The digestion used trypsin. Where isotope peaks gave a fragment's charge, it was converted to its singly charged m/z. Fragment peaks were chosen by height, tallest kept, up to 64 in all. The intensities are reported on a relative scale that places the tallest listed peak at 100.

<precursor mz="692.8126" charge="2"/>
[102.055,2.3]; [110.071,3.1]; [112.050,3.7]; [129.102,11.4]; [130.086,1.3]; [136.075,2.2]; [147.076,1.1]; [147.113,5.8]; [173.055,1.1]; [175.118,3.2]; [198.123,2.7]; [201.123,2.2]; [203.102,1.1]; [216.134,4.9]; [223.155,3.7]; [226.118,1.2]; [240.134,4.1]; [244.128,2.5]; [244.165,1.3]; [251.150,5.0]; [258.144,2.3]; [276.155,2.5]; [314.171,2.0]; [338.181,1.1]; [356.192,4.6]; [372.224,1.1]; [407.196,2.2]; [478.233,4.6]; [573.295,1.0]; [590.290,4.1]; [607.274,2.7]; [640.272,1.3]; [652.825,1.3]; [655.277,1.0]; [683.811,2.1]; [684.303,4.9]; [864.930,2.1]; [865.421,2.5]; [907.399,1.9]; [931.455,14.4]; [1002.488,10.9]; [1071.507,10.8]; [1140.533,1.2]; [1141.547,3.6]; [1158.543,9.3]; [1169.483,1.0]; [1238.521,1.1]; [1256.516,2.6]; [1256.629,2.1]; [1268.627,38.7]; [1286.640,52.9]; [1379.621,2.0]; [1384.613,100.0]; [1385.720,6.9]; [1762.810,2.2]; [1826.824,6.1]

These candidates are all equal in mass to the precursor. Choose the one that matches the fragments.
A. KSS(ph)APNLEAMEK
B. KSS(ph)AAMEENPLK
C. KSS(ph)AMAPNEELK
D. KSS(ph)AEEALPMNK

Candidate A: KSS(ph)APNLEAMEK.

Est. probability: 99%
Matched peaks: 102.055 [immonium E]; 129.102 [y1-H2O]; 130.086 [y1-NH3]; 147.113 [y1]; 198.123 [b2-H2O]; 216.134 [b2]; 258.144 [y2-H2O]; 276.155 [y2]; 314.171 [LEA internal]; 356.192 [b4-H3PO4]; 407.196 [y3]; 478.233 [y4]; 607.274 [y5]; 683.811 [parent-H2O++]; 684.303 [parent-NH3++]; 907.399 [b8]; 931.455 [y8]; 1002.488 [y9]; 1071.507 [y10-H3PO4]; 1140.533 [b11-H3PO4]; 1158.543 [y11-H3PO4]; 1169.483 [y10]; 1238.521 [b11]; 1256.516 [y11]; 1384.613 [parent]